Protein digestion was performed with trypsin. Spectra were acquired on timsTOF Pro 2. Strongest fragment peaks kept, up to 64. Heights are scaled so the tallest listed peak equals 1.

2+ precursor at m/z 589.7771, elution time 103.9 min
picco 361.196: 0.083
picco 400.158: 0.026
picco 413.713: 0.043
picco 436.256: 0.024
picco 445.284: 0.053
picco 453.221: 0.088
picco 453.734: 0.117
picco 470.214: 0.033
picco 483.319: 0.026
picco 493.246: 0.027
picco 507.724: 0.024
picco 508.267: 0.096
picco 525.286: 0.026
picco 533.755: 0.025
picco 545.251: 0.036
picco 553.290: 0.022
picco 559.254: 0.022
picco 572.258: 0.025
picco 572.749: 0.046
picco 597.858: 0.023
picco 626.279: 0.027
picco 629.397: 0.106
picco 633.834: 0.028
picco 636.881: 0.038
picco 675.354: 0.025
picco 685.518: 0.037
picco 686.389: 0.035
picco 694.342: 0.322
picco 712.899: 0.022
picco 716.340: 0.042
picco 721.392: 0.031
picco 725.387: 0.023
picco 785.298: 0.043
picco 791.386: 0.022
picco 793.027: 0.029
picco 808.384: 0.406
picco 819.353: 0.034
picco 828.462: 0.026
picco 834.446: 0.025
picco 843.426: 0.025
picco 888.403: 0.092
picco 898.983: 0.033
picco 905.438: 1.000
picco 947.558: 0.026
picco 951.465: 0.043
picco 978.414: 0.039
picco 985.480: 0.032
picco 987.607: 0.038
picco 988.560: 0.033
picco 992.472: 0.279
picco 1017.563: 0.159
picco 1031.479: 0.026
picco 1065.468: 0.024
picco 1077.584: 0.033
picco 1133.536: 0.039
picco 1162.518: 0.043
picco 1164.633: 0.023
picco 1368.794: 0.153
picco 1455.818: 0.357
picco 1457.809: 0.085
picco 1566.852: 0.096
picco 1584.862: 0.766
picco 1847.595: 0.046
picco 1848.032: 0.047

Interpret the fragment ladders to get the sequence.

Given a precursor m/z of 589.7771 and a charge of 2+, the neutral mass equals 1177.540 Da.

y series, reading in from the C-terminus, initial value water plus a proton (19.018):
y2 361.196: +342.178 = tentatively R + W, order unknown
y3 508.267: +147.071 = F
y4 694.342: +186.075 = W
y5 808.384: +114.042 = N
y6 905.438: +97.054 = P
y7 992.472: +87.034 = S
From the last y ion to the intact peptide (MH+): 186.07 = W

These singly charged ions give only part of the sequence: WSPNWF[342.178].

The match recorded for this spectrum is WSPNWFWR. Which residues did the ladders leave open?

WR accounts for the 342.178 gap (calc. 342.180).
The whole peptide comes to 1177.546 Da, against 1177.540 measured.

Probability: 99%
Fragment matches: {"361.196": "y2", "508.267": "y3", "694.342": "y4", "808.384": "y5", "905.438": "y6", "453.221": "y6^2", "992.472": "y7", "888.403": "y6-NH3", "545.251": "PNWF internal"}